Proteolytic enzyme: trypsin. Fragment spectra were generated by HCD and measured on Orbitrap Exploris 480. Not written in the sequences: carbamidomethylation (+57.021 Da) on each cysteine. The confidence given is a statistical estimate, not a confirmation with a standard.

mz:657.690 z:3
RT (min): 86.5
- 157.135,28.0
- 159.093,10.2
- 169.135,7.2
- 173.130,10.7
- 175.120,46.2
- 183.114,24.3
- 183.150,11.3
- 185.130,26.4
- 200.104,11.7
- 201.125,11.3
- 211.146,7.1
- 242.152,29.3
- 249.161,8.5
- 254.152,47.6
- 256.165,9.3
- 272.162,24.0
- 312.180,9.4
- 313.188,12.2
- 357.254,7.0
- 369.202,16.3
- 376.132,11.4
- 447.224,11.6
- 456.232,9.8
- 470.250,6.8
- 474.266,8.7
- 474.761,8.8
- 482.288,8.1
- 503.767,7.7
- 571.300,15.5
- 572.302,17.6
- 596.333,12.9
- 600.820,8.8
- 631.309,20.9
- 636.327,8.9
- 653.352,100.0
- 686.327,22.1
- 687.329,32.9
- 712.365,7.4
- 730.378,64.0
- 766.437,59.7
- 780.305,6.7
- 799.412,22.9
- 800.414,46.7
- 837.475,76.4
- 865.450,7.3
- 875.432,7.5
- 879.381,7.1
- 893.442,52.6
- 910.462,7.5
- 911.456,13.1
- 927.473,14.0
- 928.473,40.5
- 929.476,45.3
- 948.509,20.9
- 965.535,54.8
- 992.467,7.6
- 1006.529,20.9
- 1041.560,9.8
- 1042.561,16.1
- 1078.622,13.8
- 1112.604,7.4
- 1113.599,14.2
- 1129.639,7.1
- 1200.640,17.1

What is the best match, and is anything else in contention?
DSTKAQVYIQAIGNLGHR (confidence 99%)

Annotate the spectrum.
int(AI-CO) 157.135, y1 175.120, int(AI) 185.130, int(AQ) 200.104, int(IQ) 242.152, y2 312.180, int(IQA) 313.188, y3 369.202, b8++ 447.224, y9-NH3++ 474.761, y4 482.288, b9++ 503.767, y5 596.333, b6 631.309, y6-NH3 636.327, y6 653.352, b7-H2O 712.365, b7 730.378, y7 766.437, y8 837.475, a8 865.450, b8-H2O 875.432, b8 893.442, y9-NH3 948.509, y9 965.535, b9 1006.529, y10 1078.622

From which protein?
Vitellogenin (VG, Q27309), residues 630 to 647; the same sequence is also encoded elsewhere (other genes: 1).